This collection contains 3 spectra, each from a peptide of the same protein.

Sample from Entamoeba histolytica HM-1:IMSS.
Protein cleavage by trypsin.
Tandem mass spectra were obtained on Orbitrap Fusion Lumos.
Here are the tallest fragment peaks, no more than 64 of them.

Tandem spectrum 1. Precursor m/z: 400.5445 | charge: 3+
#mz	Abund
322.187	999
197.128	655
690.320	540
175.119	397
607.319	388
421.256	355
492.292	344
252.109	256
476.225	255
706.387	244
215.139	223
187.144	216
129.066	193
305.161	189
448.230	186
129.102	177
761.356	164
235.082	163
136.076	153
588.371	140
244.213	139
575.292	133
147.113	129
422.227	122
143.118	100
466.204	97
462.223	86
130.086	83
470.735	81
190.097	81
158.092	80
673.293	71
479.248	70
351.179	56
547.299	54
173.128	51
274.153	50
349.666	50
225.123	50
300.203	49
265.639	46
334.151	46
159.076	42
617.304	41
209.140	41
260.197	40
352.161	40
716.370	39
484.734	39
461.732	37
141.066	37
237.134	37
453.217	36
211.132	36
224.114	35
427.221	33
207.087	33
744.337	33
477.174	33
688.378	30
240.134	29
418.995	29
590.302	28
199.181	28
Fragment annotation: y1 (175.119), y2 (322.187), y3 (421.256), y3^2+ (211.132), y4 (492.292), y5 (607.319), y6 (706.387), y7^2+ (422.227), y8^2+ (479.248), y1-17 (158.092), y2-17 (305.161), y6-18 (688.378), y8-17^2+ (470.735), b2-18 (225.123), b4-18 (476.225), b5-18 (575.292), b6-18 (690.320), b7-18 (761.356), a2 (215.139), internal HV-28 (209.140), internal NH-28 (224.114), internal HV (237.134), internal NH (252.109), internal NHV (351.179), internal HVD (352.161), internal NHVD (466.204)
Potential peptides:
* EINHVDAVFR - firm, 99%

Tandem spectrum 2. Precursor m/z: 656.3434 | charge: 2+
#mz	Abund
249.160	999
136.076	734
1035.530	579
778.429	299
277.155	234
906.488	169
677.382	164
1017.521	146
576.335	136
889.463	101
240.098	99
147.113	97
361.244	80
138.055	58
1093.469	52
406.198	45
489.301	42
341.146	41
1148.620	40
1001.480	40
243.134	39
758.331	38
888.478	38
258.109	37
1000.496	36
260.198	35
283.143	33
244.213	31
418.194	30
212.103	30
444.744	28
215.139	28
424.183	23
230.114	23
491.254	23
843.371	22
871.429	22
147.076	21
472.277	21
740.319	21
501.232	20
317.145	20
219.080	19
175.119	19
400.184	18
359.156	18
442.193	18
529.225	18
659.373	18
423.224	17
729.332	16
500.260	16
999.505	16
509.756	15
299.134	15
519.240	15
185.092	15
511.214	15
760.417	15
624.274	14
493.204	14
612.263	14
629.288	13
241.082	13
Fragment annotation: y1 (147.113), y2 (260.198), y3 (361.244), y4 (489.301), y5 (576.335), y6 (677.382), y7 (778.429), y8 (906.488), y9 (1035.530), y10 (1148.620), b2 (277.155), b3 (406.198), y4-17 (472.277), y6-18 (659.373), y7-18 (760.417), y8-18 (888.478), y8-17 (889.463), y8-18^2+ (444.744), y9-18 (1017.521), y9-17^2+ (509.756), a2 (249.160), internal QT-18 (212.103), internal TI (215.139), internal QT (230.114), internal EQ-18 (240.098), internal IE (243.134), internal EQ (258.109), internal TSQ-18 (299.134), internal TSQ (317.145), internal EQT-18 (341.146), internal EQT (359.156), internal QTTS (418.194), imm. Y (136.076)
Potential peptides:
* YIEQTTSQTIK - firm, 99%

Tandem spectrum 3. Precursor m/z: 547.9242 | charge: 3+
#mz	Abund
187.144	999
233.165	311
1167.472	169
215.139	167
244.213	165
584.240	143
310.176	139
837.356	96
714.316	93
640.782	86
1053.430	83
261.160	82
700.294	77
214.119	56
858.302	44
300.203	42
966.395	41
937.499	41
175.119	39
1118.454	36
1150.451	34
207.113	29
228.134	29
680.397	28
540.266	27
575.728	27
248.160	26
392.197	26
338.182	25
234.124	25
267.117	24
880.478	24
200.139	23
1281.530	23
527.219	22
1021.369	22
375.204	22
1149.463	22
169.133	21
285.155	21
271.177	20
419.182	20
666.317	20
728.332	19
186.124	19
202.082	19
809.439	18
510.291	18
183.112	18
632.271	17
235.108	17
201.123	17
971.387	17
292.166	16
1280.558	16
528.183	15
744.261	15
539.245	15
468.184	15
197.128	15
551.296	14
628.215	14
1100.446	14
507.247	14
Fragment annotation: y2 (310.176), y4 (540.266), y5 (700.294), y6 (837.356), y6^2+ (419.182), y7 (966.395), y8 (1053.430), y8^2+ (527.219), y9 (1167.472), y9^2+ (584.240), y10 (1280.558), y10^2+ (640.782), y11^2+ (714.316), b2 (215.139), y2-18 (292.166), y9-18 (1149.463), y9-17 (1150.451), y9-17^2+ (575.728), y10-17^2+ (632.271), b2-18 (197.128), a2 (187.144), internal IN-28 (200.139), internal NS (202.082), internal IN (228.134), internal LF-28 (233.165), internal LF (261.160), internal FIN (375.204), internal NSEH (468.184), internal EHC(+57.02)T (528.183)
Potential peptides:
* TLFINSEHC(+57.02)TEYK - firm, 99%

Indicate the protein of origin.
VWFA domain-containing protein (EHI_001100, C4M1J0).

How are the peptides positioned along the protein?
EINHVDAVFR (60-69), TLFINSEHCTEYK (108-120), YIEQTTSQTIK (168-178).

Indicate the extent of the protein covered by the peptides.
They cover 34 of 489 residues (7%).